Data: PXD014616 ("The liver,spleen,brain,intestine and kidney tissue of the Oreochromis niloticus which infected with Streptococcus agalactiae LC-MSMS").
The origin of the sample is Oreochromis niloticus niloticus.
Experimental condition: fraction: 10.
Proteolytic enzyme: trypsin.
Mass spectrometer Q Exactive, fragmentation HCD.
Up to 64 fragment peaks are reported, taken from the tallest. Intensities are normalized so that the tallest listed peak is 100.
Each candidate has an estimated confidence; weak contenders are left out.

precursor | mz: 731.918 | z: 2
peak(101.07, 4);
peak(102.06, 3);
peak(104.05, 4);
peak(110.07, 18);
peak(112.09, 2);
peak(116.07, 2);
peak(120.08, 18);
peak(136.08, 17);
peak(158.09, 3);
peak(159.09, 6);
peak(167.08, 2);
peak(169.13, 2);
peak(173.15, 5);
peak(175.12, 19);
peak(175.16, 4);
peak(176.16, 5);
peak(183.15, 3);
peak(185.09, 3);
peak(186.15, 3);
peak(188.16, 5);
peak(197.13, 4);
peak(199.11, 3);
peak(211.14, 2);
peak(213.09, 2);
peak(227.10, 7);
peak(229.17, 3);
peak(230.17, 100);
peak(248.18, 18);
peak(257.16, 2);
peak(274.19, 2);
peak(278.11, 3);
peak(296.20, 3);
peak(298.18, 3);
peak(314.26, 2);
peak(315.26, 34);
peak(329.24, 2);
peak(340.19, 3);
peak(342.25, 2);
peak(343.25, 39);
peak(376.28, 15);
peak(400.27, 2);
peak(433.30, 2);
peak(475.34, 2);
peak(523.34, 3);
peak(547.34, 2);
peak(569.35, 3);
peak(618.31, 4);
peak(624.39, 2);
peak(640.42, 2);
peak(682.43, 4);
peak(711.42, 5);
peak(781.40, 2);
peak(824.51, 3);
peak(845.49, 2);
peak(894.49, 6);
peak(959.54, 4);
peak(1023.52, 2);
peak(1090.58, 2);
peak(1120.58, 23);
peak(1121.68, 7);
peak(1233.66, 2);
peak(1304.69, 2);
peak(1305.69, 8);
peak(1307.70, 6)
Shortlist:
1. [+229.1629]-LPELYNMVVR (prob. 0.99)
Calculated monoisotopic mass: 1461.8217 Da; Backbone bonds with an ion: 9 of 9; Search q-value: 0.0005; Taxon: Oreochromis niloticus; Cleavage: one end was not made by the enzyme
Peaks accounted for: y1 175.12, y2 274.19, y6 781.40, y7 894.49, y8 1023.52, y9 1120.58, b1 343.25, b3 569.35, b4 682.43, b5 845.49, b6 959.54, b7 1090.58, y1-NH3 158.09, y2-NH3 257.16, a1 315.26, internal PEL 340.19, immonium E 102.06, immonium M 104.05, immonium R-NH3 112.09, immonium Y 136.08, whole tag 230.17